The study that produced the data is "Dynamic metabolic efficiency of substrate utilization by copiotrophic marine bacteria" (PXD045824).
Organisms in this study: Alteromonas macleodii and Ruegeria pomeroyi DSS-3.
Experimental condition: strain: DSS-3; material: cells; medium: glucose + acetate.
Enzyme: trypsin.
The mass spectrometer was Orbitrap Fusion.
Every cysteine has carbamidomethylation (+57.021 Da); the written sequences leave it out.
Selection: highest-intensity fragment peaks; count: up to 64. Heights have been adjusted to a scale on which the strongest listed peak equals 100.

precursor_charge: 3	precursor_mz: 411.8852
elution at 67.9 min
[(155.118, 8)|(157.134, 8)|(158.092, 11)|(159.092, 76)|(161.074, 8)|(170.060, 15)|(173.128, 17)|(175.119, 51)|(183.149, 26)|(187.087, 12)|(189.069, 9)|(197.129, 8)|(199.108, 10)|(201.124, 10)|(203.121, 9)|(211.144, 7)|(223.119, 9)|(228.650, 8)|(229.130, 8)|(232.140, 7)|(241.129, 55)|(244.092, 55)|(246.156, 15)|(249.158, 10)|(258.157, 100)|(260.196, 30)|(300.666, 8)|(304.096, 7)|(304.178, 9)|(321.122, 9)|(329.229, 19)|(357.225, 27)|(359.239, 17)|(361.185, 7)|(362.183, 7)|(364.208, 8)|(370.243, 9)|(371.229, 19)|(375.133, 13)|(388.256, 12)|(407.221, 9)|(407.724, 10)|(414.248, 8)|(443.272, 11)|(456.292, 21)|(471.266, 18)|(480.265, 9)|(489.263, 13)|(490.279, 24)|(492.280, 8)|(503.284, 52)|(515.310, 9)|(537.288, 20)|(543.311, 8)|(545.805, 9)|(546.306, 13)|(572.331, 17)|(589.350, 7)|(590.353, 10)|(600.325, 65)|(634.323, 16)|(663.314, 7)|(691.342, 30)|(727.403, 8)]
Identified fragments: 260.196 = y(2) +IK, 388.256 = y(3) +Q, 503.284 = y(4) +D, 634.323 = y(5) +M, 691.342 = y(6) +G, 258.157 = b(2) +TR, 357.225 = b(3) +V, 543.311 = b(4) +W, 600.325 = b(5) +G, 300.666 = b(5)^2+, 370.243 = y(3)-18, 371.229 = y(3)-17, 241.129 = b(2)-17, 329.229 = a(3), 515.310 = a(4), 572.331 = a(5), 161.074 = int GM-28, 189.069 = int GM, 244.092 = int DQ, 304.096 = int GMD, 375.133 = int MDQ, 159.092 = Imm-W
Possible peptides:
1. TRVWGMDQIK (0.99)
PTMs: none; Chemical formula: C54H88N16O15S; Share of listed intensity explained: 56%; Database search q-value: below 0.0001; Protein: Formate dehydrogenase, alpha subunit, putative (SPO1796, Q5LSH2); Protein's organism: Ruegeria pomeroyi